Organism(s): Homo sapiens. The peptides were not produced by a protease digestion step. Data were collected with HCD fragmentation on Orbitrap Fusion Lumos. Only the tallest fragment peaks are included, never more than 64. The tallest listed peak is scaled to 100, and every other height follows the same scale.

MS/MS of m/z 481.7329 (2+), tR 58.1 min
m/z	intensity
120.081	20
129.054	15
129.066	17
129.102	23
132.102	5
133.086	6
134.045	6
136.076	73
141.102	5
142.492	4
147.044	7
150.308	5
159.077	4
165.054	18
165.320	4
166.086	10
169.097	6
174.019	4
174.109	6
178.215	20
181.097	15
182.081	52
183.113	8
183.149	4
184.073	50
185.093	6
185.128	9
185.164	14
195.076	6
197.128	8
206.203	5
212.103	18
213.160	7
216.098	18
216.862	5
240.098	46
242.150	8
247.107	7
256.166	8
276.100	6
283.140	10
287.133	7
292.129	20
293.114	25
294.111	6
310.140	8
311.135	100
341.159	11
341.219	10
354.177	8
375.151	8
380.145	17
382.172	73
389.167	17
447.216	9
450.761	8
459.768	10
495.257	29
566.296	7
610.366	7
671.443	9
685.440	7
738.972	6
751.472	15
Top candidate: [-17.0265]-QQAALASQY
Estimated confidence: 0.99
Modified residues: cyclisation to pyroglutamate on the N-terminus
Molecular formula: C42H63N11O15
Theoretical neutral mass: 961.4505 Da
Precursor mass error: +0.8 ppm
Explained intensity: 55%
Bond coverage: 7 of 8
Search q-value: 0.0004
Protein's organism: Homo sapiens
Neutral mass: 961.451 Da
Explained peaks:
m/z 136.076: Y immonium
m/z 159.077: internal AS
m/z 182.081: y1
m/z 185.128: internal AL
m/z 212.103: a2
m/z 216.098: internal SQ
m/z 240.098: b2
m/z 256.166: internal AAL
m/z 283.140: a3
m/z 287.133: internal ASQ
m/z 292.129: y2-H2O
m/z 293.114: y2-NH3
m/z 294.111: b3-NH3
m/z 310.140: y2
m/z 311.135: b3
m/z 354.177: a4
m/z 380.145: y3-NH3
m/z 382.172: b4
m/z 495.257: b5
m/z 566.296: b6